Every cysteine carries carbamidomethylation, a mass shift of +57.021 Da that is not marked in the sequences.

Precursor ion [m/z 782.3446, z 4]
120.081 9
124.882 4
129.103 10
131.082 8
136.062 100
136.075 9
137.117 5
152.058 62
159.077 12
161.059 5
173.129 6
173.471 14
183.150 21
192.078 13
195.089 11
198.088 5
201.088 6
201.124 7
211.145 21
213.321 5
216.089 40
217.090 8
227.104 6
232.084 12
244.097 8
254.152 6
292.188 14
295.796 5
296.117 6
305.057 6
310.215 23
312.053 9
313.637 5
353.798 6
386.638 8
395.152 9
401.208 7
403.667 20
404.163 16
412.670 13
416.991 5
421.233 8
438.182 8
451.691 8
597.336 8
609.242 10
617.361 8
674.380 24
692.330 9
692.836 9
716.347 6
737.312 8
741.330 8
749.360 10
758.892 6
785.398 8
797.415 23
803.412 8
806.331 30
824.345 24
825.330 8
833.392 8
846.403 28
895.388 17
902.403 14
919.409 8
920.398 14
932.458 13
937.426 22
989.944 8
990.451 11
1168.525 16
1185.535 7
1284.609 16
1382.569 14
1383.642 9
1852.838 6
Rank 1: GHNEGNQSLISAEPIVVS(ph)S(ph)DEEGPVEHK(+8)
Estimated confidence: 0.99
Other candidates: none found
Error: +0.7 ppm | Share of listed intensity explained: 40% | Cleavages seen: 13 of 27 | Taxon: Homo sapiens | Residues the ladder does not order: G1-H2, N3-E4, G5-N6, I10-E13, P14-D20, P24-V25, H27-K28
Assignments: 137.117 y(1)-18, 195.089 b(2), 254.152 int(GPV), 292.188 y(2), 296.117 b(6)-18(2+), 310.215 int(PIV), 401.208 int(ISAE), 403.667 b(8)-18(2+), 404.163 b(8)-17(2+), 412.670 b(8)(2+), 421.233 y(3), 438.182 b(4), 609.242 b(6), 617.361 y(5), 674.380 y(6), 737.312 b(7), 741.330 y(13)-98(2+), 785.398 y(7)-18, 803.412 y(7), 806.331 b(8)-18, 824.345 b(8), 846.403 y(15)-98(2+), 895.388 y(15)(2+), 919.409 b(9)-18, 920.398 b(9)-17, 932.458 y(8), 937.426 b(9), 989.944 y(18)-98(2+), 990.451 y(18)-98(2+) iso1, 1382.569 y(12)-98

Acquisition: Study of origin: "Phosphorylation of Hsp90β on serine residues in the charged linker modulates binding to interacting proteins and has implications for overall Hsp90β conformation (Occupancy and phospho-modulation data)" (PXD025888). Sample origin: Homo sapiens. Instrument: Orbitrap Fusion.